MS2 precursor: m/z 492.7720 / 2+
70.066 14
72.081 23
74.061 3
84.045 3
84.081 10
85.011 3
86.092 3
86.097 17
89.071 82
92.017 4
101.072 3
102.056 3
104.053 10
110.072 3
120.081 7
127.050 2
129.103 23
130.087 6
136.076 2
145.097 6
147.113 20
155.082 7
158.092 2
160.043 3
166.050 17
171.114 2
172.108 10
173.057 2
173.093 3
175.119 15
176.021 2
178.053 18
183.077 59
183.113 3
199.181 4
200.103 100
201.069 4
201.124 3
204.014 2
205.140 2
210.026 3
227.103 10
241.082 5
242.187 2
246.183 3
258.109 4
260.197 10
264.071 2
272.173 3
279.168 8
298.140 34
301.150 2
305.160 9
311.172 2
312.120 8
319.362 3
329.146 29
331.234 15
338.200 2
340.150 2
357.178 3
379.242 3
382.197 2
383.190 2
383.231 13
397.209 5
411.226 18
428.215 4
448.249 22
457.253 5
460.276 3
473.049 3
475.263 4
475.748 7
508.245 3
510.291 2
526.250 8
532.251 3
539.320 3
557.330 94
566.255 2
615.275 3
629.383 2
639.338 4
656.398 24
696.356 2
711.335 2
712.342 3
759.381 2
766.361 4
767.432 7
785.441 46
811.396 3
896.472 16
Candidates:
#1 AQEVPEAIK | 99%
Mods: none; Molecular formula: C43H73N11O15; Calculated monoisotopic mass: 983.5288 Da; Precursor mass error: +0.7 ppm; Intensity explained: 67%; Bond coverage: 8 of 8; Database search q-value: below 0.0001; From protein: Small ribosomal subunit protein uS5 (rpsE, P66578); Taxon: Staphylococcus aureus; Stretches of unproven order: none
Identified fragments:
mz,ion
70.066,P immonium
72.081,V immonium
84.045,E-H2O immonium
84.081,K-NH3 immonium
86.097,L/I immonium
101.072,Q immonium
102.056,E immonium
129.103,y1-H2O
130.087,y1-NH3
147.113,y1
172.108,a2
183.077,b2-NH3
200.103,b2
227.103,internal PE
242.187,y2-H2O
258.109,internal QE
260.197,y2
279.168,y5²⁺
298.140,internal PEA
301.150,a3
312.120,b3-NH3
329.146,b3
331.234,y3
357.178,internal QEV
397.209,internal VPEA
411.226,internal PEAI
428.215,b4
448.249,y8-H2O²⁺
457.253,y8²⁺
460.276,y4
508.245,b5-NH3
539.320,y5-H2O
557.330,y5
656.398,y6
767.432,y7-H2O
785.441,y7
896.472,y8-NH3

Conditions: The sample was sourced from Staphylococcus aureus. Recorded for this sample: material: cytoplasmic proteins; method: label-free nanoLC-MS/MS. Proteins were proteolysed with trypsin.